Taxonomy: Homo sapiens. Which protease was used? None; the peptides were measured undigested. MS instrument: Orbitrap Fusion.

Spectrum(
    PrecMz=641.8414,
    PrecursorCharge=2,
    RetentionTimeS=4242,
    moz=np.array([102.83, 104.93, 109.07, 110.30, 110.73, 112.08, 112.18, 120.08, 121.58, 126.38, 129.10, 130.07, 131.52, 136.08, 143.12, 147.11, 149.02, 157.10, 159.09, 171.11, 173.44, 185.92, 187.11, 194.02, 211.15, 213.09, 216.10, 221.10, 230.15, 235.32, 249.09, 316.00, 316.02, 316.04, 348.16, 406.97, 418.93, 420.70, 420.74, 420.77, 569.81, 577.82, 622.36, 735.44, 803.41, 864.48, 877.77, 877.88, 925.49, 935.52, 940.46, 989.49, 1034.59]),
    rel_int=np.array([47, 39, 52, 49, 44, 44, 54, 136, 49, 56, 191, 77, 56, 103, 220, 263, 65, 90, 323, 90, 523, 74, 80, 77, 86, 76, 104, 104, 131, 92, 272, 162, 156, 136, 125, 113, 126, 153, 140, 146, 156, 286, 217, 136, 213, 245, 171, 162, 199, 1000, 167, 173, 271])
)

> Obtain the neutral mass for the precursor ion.
Applying (m/z − 1.00728) × 2 yields 1281.668 Da.

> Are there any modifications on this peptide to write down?
Yes. On the peptide: oxidation on M1.

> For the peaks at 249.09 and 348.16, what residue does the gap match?
The spacing of 99.07 matches valine (V), whose residue mass is 99.07.

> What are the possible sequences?
M(ox)TVAEISQFLK (confidence 0.99)

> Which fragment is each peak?
mz,ion
120.08,immonium F
129.10,y1-H2O
147.11,y1
221.10,a2
249.09,b2
348.16,b3
622.36,y5
735.44,y6
864.48,y7
935.52,y8
1034.59,y9

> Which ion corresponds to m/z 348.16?
m/z 348.16, ion b3, the first 3 residues (MTV), charge 1+.

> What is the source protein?
ADP-ribosylation factor-like protein 5A (ARL5A, Q9Y689), residues 133 to 143.

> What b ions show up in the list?
b2 and b3.